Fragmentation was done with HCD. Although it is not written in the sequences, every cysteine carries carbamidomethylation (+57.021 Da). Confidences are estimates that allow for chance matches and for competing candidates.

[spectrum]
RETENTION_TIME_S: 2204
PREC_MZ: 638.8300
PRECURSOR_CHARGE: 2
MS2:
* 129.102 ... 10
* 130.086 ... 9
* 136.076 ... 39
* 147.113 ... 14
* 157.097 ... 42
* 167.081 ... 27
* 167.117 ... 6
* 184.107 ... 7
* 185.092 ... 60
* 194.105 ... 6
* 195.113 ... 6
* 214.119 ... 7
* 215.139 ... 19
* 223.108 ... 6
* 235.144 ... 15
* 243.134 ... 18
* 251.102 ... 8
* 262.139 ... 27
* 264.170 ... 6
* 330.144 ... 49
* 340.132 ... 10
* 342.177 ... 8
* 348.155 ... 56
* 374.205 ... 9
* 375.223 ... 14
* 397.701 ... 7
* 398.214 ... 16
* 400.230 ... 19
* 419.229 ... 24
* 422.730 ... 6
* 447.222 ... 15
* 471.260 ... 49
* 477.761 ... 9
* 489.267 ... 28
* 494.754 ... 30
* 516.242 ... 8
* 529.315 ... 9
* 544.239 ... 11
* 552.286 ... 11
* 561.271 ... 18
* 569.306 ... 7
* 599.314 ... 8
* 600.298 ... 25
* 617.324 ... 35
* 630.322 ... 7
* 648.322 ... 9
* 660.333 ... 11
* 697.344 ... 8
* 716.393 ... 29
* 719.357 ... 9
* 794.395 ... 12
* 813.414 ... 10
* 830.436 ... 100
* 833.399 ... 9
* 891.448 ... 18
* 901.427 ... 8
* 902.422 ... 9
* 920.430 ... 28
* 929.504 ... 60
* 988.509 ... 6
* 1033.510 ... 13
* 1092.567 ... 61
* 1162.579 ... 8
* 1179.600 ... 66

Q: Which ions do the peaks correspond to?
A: 147.113 is y1+; 262.139 is y2+; 375.223 is y3+; 489.267 is y4+; 617.324 is y5+; 716.393 is y6+; 830.436 is y7+; 929.504 is y8+; 1092.567 is y9+; 1179.600 is y10+; 185.092 is b2+; 348.155 is b3+; 447.222 is b4+; 561.271 is b5+; 660.333 is b6+; 129.102 is y1-H2O+; 130.086 is y1-NH3+; 471.260 is y4-H2O+; 599.314 is y5-H2O+; 600.298 is y5-NH3+; 813.414 is y7-NH3+; 1162.579 is y10-NH3+; 167.081 is b2-H2O+; 330.144 is b3-H2O+; 544.239 is b5-NH3+; 157.097 is a2+; 419.229 is a4+; 630.322 is prec-NH3++; 214.119 is internal VN; 223.108 is internal SY-CO; 251.102 is internal SY; 342.177 is internal NVQ; 136.076 is imm Y

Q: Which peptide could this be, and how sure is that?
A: PSYVNVQNLDK
Probability: 0.99